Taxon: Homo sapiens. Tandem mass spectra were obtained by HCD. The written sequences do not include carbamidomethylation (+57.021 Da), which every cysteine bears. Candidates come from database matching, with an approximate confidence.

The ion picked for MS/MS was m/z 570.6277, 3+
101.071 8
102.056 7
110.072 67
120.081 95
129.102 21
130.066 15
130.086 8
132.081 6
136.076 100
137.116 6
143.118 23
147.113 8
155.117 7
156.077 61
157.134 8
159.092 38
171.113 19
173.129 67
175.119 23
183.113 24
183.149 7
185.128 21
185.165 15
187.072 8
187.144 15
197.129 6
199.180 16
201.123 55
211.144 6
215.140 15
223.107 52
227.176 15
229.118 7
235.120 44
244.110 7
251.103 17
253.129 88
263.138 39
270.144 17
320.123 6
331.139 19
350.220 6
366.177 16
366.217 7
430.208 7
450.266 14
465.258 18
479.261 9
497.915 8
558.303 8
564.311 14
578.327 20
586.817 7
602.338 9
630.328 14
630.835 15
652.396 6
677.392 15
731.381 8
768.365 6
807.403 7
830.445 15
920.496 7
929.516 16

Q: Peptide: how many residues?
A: 15 amino acid residues.

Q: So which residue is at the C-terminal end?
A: Histidine [H].

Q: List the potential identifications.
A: LSSYSGWVVEHVLPH
Match probability: 99%

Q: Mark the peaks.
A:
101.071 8 unassigned
102.056 7 immonium E
110.072 67 immonium H
120.081 95 unassigned
129.102 21 unassigned
130.066 15 unassigned
130.086 8 unassigned
132.081 6 unassigned
136.076 100 immonium Y
137.116 6 unassigned
143.118 23 unassigned
147.113 8 unassigned
155.117 7 unassigned
156.077 61 y1+
157.134 8 unassigned
159.092 38 immonium W
171.113 19 unassigned
173.129 67 a2+
175.119 23 unassigned
183.113 24 b2-H2O+
183.149 7 internal-LP-CO
185.128 21 unassigned
185.165 15 unassigned
187.072 8 unassigned
187.144 15 unassigned
197.129 6 unassigned
199.180 16 unassigned
201.123 55 b2+
211.144 6 internal-LP
215.140 15 unassigned
223.107 52 internal-SY-CO
227.176 15 unassigned
229.118 7 internal-VE
235.120 44 y2-H2O+
244.110 7 internal-GW
251.103 17 internal-SY
253.129 88 y2+
263.138 39 unassigned
270.144 17 b3-H2O+
320.123 6 unassigned
331.139 19 internal-SGW
350.220 6 internal-HVL
366.177 16 internal-VEH
366.217 7 y3+
430.208 7 internal-SGWV
450.266 14 unassigned
465.258 18 y8++
479.261 9 internal-EHVL
497.915 8 unassigned
558.303 8 y9++
564.311 14 unassigned
578.327 20 unassigned
586.817 7 y10++
602.338 9 y5+
630.328 14 y11++
630.835 15 y11++ isotope
652.396 6 unassigned
677.392 15 unassigned
731.381 8 y6+
768.365 6 unassigned
807.403 7 unassigned
830.445 15 y7+
920.496 7 unassigned
929.516 16 y8+